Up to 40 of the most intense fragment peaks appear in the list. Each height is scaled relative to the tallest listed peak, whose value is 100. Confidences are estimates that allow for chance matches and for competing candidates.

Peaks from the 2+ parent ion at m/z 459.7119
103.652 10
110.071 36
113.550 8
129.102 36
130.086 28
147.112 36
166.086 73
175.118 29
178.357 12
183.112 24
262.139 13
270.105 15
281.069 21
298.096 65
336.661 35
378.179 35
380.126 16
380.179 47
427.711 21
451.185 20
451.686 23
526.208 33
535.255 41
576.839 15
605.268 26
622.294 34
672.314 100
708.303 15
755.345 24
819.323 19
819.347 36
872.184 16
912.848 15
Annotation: 110.071 immonium H; 129.102 y1-H2O; 130.086 y1-NH3; 147.112 y1; 183.112 b2-CH4SO; 262.139 y2; 336.661 y5++; 427.711 prec-CH4SO++; 526.208 internal HC[Carbamidomethyl]LD; 535.255 y4; 672.314 y5; 755.345 y6-CH4SO; 819.347 y6
Putative peptide: VM[Oxidation]HC[Carbamidomethyl]LDK
Conf.: 0.99
Theoretical neutral mass: 917.4099 Da; Measured neutral mass: 917.409 Da; Stretches of unproven order: C4-L5

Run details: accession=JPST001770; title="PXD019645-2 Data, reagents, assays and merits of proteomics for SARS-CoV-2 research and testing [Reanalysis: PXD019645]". Digest: trypsin. The mass spectrometer was Orbitrap Fusion Lumos.